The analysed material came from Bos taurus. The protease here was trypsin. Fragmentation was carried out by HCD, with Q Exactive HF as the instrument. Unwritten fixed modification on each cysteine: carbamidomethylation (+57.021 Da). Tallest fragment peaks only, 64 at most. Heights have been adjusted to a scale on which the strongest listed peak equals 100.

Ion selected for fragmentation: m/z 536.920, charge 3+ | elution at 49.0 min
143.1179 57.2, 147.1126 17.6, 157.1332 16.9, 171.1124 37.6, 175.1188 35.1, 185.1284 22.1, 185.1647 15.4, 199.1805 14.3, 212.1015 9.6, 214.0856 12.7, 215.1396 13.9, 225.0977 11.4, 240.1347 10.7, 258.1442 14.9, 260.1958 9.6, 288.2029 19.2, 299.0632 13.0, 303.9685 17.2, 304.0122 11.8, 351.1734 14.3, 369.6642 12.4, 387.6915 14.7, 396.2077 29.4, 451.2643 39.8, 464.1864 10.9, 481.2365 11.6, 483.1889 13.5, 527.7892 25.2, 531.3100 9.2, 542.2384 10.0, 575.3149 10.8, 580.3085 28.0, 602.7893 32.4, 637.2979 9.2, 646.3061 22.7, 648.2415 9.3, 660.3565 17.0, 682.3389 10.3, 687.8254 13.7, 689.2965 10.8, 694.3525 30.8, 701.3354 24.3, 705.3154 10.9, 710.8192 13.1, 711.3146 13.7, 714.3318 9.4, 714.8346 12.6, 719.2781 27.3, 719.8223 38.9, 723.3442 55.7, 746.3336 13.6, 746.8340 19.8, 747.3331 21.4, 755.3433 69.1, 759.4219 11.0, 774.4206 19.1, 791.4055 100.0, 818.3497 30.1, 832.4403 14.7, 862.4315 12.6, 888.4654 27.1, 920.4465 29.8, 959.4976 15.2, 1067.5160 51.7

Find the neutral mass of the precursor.
1607.738 Da; that is (m/z − 1.00728) times 3.

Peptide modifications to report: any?
Yes. On the peptide: oxidation on M3.

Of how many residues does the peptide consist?
It contains 13 residues.

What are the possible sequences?
VAM(ox)SHFEPNEYIR
Confidence: 0.99

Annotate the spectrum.
mz,ion
175.1188,y1
288.2029,y2
451.2643,y3
580.3085,y4
694.3525,y5
791.4055,y6
396.2077,y6++
920.4465,y7
1067.5160,y8
602.7893,y9++
646.3061,y10++
719.8223,y11++
755.3433,y12++
171.1124,b2
542.2384,b5
818.3497,b7
387.6915,y6-NH3++
637.2979,y10-H2O++
687.8254,y11-CH4SO++
710.8192,y11-H2O++
711.3146,y11-NH3++
723.3442,y12-CH4SO++
746.3336,y12-H2O++
746.8340,y12-NH3++
143.1179,a2
212.1015,internal PN
225.0977,internal SH
747.3331,y12-NH3++ iso1